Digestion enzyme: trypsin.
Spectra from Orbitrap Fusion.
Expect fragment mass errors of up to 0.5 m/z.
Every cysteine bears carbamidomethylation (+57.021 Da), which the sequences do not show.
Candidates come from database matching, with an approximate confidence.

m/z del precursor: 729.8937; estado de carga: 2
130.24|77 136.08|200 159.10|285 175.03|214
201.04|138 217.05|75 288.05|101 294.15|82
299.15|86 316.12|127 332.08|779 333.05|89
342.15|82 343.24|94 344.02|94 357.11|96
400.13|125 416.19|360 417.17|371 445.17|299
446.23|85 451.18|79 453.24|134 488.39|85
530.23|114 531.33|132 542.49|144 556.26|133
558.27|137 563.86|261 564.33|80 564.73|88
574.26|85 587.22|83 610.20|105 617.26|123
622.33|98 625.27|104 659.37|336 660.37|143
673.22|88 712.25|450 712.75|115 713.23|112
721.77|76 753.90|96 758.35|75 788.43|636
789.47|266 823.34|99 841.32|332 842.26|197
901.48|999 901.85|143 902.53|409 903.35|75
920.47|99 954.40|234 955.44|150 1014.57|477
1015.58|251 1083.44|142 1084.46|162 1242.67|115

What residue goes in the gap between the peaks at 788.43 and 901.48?
Measured gap 113.05 versus residue mass 113.08: a match to leucine or isoleucine (L/I).

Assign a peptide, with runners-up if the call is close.
TDDLLLEKDQLR, 0.99

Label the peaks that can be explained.
175.03 is y1, 217.05 is b2, 288.05 is y2, 332.08 is b3, 416.19 is y3, 417.17 is a4, 445.17 is b4, 446.23 is b4 iso1, 451.18 is y7 2+, 530.23 is a5, 531.33 is y4, 558.27 is b5, 564.33 is y9 2+, 659.37 is y5, 660.37 is y5 iso1, 721.77 is prec-NH3 2+, 788.43 is y6, 789.47 is y6 iso1, 901.48 is y7, 1014.57 is y8, 1015.58 is y8 iso1, 1242.67 is y10

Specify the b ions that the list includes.
b2, b3, b4 and b5.

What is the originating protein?
HesB (hesB, Q9KJL2), residues 48 to 59.